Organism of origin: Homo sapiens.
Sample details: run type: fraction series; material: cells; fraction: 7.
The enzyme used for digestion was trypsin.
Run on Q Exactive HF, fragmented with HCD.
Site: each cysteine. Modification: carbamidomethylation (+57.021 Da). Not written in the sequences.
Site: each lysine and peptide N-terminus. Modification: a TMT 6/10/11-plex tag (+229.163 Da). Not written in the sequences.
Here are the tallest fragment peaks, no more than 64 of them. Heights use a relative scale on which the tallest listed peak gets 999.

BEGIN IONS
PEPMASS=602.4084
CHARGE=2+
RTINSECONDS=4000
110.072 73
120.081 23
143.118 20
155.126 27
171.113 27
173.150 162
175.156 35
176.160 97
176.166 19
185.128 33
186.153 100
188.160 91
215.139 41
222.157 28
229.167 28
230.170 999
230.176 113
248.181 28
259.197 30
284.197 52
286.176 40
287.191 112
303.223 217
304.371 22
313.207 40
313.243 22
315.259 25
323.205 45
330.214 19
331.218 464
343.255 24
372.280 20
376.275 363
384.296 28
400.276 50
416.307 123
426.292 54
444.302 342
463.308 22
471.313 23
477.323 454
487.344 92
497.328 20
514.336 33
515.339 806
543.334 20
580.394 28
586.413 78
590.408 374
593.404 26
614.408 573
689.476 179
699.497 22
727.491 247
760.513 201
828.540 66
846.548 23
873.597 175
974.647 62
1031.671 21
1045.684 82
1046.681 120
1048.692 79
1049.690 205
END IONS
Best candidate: TLAVITK (very strong)
Elemental formula: C50[13C]8H104N10[15N]2O14
Error: +1.5 ppm
Explained intensity: 75%
Source protein: Dynamin-1-like protein (DNM1L, O00429)
Residues: 210-216
Neutral mass: 1202.802 Da
Explained peaks:
230.170  intact tag
515.339  b3
614.408  b4
331.218  b1
477.323  y2
590.408  y3
376.275  y1
444.302  b2
727.491  b5
303.223  a1
760.513  y5
689.476  y4
873.597  y6
416.307  a2
487.344  a3
586.413  a4
828.540  b6
426.292  b2-H2O
284.197  LAV internal
215.139  IT internal
185.128  LA internal
171.113  AV internal
593.404  precursor-H2O(2+)
699.497  a5
497.328  b3-H2O
143.118  AV-CO internal